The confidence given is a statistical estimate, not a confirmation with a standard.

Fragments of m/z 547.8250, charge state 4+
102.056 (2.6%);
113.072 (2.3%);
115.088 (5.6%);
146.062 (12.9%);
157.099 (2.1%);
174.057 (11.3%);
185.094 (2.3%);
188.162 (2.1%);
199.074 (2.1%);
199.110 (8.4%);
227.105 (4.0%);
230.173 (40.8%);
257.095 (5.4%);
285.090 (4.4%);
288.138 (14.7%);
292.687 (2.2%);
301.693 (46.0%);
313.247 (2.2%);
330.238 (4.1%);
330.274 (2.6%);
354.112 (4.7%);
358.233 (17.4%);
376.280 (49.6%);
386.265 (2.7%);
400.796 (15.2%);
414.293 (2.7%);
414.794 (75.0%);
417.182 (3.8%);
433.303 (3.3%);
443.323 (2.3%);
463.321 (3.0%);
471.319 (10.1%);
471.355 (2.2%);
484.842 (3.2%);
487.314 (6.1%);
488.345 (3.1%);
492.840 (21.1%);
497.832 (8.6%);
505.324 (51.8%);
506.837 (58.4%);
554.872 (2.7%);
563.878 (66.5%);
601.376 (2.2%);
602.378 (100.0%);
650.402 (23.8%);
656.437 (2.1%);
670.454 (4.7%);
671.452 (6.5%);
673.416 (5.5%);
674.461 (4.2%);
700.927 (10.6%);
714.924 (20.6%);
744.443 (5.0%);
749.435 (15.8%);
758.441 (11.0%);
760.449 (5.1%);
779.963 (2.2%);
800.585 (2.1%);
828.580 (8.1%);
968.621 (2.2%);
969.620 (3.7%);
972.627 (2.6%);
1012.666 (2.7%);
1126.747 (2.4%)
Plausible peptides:
#1 (tmt)-QLK(tmt)PSPW(kyn)ESAPEK(tmt) (high, 90%)
Mods: a TMT 6/10/11-plex tag on the N-terminus, a TMT 6/10/11-plex tag on K3, oxidation to kynurenine on W7 and a TMT 6/10/11-plex tag on K13
Molecular formula: C91[13C]12H165N20[15N]3O28
Backbone bonds with an ion: 11 of 12
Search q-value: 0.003
Protein: 4-hydroxy-3-methylbut-2-enyl diphosphate reductase (ispH, B8G2Q3)
Organism: Desulfitobacterium hafniense
Measured neutral mass: 2187.271 Da
Fragment assignments: 376.280 y1 | 505.324 y2 | 602.378 y3 | 301.693 y3++ | 673.416 y4 | 760.449 y5 | 358.233 b1 | 471.319 b2 | 828.580 b3 | 414.794 b3++ | 463.321 b4++ | 1012.666 b5 | 506.837 b5++ | 650.402 b7++ | 714.924 b8++ | 758.441 b9++ | 487.314 y2-H2O | 292.687 y3-H2O++ | 497.832 b5-H2O++ | 749.435 b9-H2O++ | 330.238 a1 | 443.323 a2 | 800.585 a3 | 157.099 internal-PS-CO | 185.094 internal-PS | 199.110 internal-PE-CO | 227.105 internal-PE | 288.138 internal-PW(kyn) | 417.182 internal-PW(kyn)E | 471.355 internal-LK(tmt) | 102.056 imm E | 230.173 whole tag

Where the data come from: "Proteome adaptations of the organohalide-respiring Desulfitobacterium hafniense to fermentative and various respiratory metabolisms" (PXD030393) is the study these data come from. Sampled organism(s): Desulfitobacterium hafniense DCB-2. Conditions of this sample: strain: DCB-2; material: cells; extract: OFF-Gel peptide fraction; fraction: 07. Digestion protease: trypsin. Fragmentation was carried out by HCD, with Orbitrap Fusion Lumos as the instrument.